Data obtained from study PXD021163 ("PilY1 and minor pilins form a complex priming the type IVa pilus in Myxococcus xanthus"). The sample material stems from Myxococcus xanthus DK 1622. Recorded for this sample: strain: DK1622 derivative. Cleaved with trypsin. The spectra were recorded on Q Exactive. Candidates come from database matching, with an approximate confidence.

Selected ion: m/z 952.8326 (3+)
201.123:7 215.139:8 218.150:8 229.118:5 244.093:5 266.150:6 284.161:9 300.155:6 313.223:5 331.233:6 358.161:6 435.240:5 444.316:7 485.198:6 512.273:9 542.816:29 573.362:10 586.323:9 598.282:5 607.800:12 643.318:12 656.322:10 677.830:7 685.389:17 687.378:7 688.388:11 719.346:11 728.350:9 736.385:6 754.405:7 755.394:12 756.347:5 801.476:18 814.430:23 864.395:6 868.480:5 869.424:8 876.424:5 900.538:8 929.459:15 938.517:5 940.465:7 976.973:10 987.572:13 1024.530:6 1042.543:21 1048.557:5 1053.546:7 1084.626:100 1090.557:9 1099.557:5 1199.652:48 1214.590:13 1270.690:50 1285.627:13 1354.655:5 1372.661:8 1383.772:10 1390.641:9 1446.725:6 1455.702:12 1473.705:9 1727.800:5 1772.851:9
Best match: KIASGEVEN(deam)LGDASTLADPSVLDELLAK - high
PTMs: deamidation on N9; Monoisotopic mass: 2855.4652 Da; Mass error: +3.8 ppm; Bonds covered: 22 of 27; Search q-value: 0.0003; Protein match: Acetyl-coenzyme A synthetase (acsA, Q1D030); Residues: 619-646; Neutral mass: 2855.476 Da; Order not shown by the fragments: K1-A3, S4-E6, A27-K28
Assignments: 218.150 -> y2, 331.233 -> y3, 444.316 -> y4, 573.362 -> y5, 688.388 -> y6, 801.476 -> y7, 900.538 -> y8, 987.572 -> y9, 1084.626 -> y10, 542.816 -> y10^2, 1199.652 -> y11, 1270.690 -> y12, 1383.772 -> y13, 313.223 -> b3, 586.323 -> b6, 685.389 -> b7, 814.430 -> b8, 929.459 -> b9, 1042.543 -> b10, 1099.557 -> b11, 1214.590 -> b12, 607.800 -> b12^2, 1285.627 -> b13, 643.318 -> b13^2, 1372.661 -> b14, 1473.705 -> b15, 1772.851 -> b18, 201.123 -> y2-NH3, 1024.530 -> b10-H2O, 1354.655 -> b14-H2O, 677.830 -> b14-H2O^2, 1455.702 -> b15-H2O, 728.350 -> b15-H2O^2, 215.139 -> int TL, 229.118 -> int EV, 244.093 -> int GDA, 266.150 -> int PSV-H2O, 284.161 -> int PSV, 300.155 -> int LAD, 358.161 -> int EVE, 512.273 -> int PSVLD